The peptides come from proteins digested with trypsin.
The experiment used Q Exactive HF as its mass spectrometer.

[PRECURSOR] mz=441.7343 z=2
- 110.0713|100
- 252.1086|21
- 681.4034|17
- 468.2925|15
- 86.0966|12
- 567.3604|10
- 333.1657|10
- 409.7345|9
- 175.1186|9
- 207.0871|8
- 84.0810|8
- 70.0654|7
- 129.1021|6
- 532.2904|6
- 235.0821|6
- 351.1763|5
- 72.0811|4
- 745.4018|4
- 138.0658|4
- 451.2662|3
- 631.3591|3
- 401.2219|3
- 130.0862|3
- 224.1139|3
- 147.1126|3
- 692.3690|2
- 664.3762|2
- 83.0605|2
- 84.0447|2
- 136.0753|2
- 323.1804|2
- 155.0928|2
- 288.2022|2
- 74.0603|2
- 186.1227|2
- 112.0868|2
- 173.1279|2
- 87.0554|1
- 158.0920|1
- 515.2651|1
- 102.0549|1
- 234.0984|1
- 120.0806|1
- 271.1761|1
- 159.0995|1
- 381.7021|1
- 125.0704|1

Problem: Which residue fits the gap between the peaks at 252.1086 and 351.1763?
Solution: Here the gap is 99.0677, a match for valine (V) with its residue mass of 99.0684.

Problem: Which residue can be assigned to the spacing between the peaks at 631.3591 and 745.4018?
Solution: Between the peaks lies a gap of 114.0427, matching asparagine (N), for which the residue mass is 114.0429.

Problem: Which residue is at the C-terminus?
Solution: Arginine (R)

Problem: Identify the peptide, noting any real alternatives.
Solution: HNVPM[+15.9949]IR
Confidence: 0.99

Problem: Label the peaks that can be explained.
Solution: 110.07 = imm(H); 252.11 = b2; 681.40 = y6-CH4SO; 468.29 = y4-CH4SO; 86.10 = imm(L/I); 567.36 = y5-CH4SO; 333.17 = b3-H2O; 409.73 = precursor-CH4SO^2+; 175.12 = y1; 70.07 = imm(P); 532.29 = y4; 235.08 = b2-NH3; 351.18 = b3; 72.08 = imm(V); 745.40 = y6; 631.36 = y5; 224.11 = a2; 323.18 = a3; 288.20 = y2; 112.09 = imm(R-NH3); 87.06 = imm(N); 158.09 = y1-NH3; 515.27 = y4-NH3; 234.10 = b2-H2O; 271.18 = y2-NH3

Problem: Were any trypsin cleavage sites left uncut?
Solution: No missed cleavages.